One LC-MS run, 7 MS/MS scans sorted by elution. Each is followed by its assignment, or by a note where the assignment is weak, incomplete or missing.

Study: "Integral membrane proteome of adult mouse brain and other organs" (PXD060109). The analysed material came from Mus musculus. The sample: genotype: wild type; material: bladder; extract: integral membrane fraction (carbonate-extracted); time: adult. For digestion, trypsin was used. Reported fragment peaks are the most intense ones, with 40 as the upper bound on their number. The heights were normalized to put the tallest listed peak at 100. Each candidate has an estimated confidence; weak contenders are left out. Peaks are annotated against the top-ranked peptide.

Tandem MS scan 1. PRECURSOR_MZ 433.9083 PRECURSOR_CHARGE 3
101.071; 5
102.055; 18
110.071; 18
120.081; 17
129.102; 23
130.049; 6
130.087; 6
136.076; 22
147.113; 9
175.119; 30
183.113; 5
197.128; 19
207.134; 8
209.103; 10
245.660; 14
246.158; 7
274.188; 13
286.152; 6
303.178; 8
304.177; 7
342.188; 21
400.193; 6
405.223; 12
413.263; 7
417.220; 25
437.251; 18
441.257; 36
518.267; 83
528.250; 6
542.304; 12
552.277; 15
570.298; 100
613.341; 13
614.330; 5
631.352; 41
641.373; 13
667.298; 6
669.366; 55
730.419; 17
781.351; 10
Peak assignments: 101.071 is imm(Q); 102.055 is imm(E); 175.119 is y(1); 286.152 is y(2)-NH3; 303.178 is y(2); 342.188 is b(2); 400.193 is y(3)-NH3; 413.263 is a(3); 417.220 is y(3); 441.257 is b(3); 518.267 is y(4); 542.304 is a(4); 570.298 is b(4); 613.341 is y(5)-H2O; 614.330 is y(5)-NH3; 631.352 is y(5); 641.373 is a(5); 669.366 is b(5); 730.419 is y(6)
Leading candidate: (+57.02)-RQVEVLTNQR - fair, 75%

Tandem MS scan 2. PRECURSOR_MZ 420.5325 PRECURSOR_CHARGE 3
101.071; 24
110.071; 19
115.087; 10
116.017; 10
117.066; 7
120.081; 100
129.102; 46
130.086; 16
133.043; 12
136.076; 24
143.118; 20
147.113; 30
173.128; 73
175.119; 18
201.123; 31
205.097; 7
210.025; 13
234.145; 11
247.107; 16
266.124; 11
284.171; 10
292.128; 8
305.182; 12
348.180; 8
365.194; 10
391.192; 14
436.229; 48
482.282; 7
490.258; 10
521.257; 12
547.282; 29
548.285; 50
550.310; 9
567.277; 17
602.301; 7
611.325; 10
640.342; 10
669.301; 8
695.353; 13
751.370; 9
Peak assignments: 101.071 is a(1); 110.071 is imm(H); 120.081 is imm(F); 129.102 is y(1)-H2O; 130.086 is y(1)-NH3; 133.043 is imm(C(cam)); 147.113 is y(1); 234.145 is y(2); 266.124 is b(2); 305.182 is y(3); 365.194 is b(3); 436.229 is b(4); 567.277 is y(5)
Leading candidate: (+57.02)-AHVAPC(+57.02)FDASK - tentative, 50%; else AH(+57.02)VAPC(+57.02)FDASK - speculative, 20%
These differ only in where the modification sits.

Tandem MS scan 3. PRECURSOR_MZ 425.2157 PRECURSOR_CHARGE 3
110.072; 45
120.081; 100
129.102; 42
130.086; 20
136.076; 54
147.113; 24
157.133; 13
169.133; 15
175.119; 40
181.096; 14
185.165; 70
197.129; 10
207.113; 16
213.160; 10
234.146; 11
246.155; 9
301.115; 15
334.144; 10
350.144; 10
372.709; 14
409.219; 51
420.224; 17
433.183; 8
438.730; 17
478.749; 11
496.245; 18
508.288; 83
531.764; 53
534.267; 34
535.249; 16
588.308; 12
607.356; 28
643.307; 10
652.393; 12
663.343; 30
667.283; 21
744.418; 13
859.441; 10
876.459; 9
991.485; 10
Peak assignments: 110.072 is imm(H); 120.081 is imm(F); 136.076 is imm(Y); 175.119 is y(1); 181.096 is T(-18.01)P internal; 207.113 is a(2); 246.155 is y(2); 334.144 is b(6)++; 350.144 is PDH internal; 372.709 is y(6)++; 409.219 is y(3); 433.183 is T(-18.01)PDH internal; 478.749 is y(8)++; 508.288 is y(4); 607.356 is y(5); 667.283 is b(6); 744.418 is y(6); 859.441 is y(7)
Leading candidate: SFT(-18.01)PDHVVYAR - tentative, 55%; else S(-18.01)FTPDHVVYAR - speculative, 30%
These differ only in where the modification sits.
Source protein: Caveolae-associated protein 1 (Cavin1, O54724)

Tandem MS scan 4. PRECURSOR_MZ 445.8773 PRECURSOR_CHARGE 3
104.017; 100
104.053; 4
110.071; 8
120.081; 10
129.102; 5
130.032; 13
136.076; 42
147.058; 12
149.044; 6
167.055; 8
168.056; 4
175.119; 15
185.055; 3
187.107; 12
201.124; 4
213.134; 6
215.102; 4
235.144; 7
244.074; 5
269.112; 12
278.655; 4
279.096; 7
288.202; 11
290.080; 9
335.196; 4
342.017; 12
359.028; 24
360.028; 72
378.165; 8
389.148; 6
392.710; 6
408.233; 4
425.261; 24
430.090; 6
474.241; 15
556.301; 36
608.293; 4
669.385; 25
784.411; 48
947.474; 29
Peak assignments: no ion series assigned
Leading candidate: no peptide assigned

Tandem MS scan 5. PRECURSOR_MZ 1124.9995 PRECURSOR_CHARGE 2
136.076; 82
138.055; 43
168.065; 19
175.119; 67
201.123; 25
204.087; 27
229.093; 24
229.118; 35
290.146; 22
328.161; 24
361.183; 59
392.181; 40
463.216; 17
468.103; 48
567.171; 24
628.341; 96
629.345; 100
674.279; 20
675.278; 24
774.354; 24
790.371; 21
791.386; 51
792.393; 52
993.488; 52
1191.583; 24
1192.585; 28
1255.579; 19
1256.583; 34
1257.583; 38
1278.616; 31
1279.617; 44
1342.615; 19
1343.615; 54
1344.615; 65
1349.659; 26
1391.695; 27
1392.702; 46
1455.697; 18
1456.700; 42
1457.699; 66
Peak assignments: 136.076 is imm(Y); 468.103 is b(5); 567.171 is b(6); 993.488 is y(9); 1349.659 is y(12)
Leading candidate: DGSC(+47.98)GVAYVVQEPGDYEVSVK - speculative, 35%

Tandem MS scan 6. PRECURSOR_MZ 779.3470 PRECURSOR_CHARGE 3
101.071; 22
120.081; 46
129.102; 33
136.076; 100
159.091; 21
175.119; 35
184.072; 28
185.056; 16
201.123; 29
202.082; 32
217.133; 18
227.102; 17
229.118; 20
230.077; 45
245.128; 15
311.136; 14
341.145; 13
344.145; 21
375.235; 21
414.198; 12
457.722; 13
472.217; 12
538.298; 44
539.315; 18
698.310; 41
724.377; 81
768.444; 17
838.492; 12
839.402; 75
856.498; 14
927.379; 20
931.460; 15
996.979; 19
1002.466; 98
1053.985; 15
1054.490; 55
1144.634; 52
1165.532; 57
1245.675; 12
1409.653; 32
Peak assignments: 120.081 is imm(F); 136.076 is imm(Y); 159.091 is imm(W); 175.119 is y(1); 201.123 is SL internal; 202.082 is a(2); 217.133 is PF-CO internal; 227.102 is PE internal; 230.077 is b(2); 245.128 is PF internal; 341.145 is b(6)-NH3++; 375.235 is y(3); 472.217 is NKND internal; 538.298 is y(4); 698.310 is b(6); 724.377 is y(5); 839.402 is y(6); 927.379 is b(8); 1002.466 is y(7); 1053.985 is y(16)++; 1165.532 is y(8); 1409.653 is y(10)
Leading candidate: NDPENKNDPFYYDWYSLR - firm, 99%
Mods: none
Theoretical neutral mass: 2335.0182 Da
Precursor error: +0.4 ppm
Bond coverage: 10 of 17
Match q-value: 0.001
Source protein: FXYD domain-containing ion transport regulator 3 (Fxyd3, Q61835)
Peptide ends: one end was not made by the enzyme

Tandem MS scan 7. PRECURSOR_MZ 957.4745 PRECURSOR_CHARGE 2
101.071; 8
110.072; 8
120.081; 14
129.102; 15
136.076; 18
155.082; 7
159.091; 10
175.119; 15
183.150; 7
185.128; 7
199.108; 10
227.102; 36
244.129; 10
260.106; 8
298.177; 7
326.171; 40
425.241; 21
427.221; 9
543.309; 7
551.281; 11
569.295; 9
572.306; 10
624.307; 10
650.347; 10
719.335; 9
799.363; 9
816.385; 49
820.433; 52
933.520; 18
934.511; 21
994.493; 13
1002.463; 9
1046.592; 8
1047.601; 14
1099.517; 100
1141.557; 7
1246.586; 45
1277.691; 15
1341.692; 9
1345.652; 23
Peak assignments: 120.081 is imm(F); 159.091 is imm(W); 175.119 is y(1); 199.108 is TP internal; 227.102 is PE internal; 244.129 is b(3); 326.171 is PEV internal; 425.241 is PEVV internal; 427.221 is TPEV internal; 551.281 is b(6)-H2O; 569.295 is b(6); 572.306 is PEVVF internal; 650.347 is b(7)-H2O; 719.335 is y(5); 799.363 is y(6)-NH3; 816.385 is y(6); 1002.463 is y(7); 1099.517 is y(8); 1246.586 is y(9); 1345.652 is y(10)
Leading candidate: AATPEVVFPWPPLC(+71.04)C(+57.02)R - fair, 70%